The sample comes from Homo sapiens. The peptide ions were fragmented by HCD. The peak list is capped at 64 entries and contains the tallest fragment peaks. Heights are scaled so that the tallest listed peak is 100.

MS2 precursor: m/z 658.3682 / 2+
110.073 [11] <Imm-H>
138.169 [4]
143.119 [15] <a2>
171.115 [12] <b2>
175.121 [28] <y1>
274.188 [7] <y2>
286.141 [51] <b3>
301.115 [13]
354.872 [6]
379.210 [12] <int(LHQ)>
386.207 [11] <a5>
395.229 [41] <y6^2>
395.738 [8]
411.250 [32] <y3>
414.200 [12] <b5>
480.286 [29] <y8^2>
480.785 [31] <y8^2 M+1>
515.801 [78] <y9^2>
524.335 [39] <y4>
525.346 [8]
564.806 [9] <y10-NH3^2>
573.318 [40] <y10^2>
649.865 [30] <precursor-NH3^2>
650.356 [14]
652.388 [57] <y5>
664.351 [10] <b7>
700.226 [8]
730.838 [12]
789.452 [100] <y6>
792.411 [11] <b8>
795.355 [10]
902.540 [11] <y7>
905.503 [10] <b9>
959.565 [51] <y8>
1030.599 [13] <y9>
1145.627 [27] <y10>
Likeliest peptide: GLDAGLHQLHVR - 99%
Mods: none
Molecular formula: C57H94N20O16
Calculated monoisotopic mass: 1314.7157 Da
Cleavages seen: 10 of 11
Taxon: Homo sapiens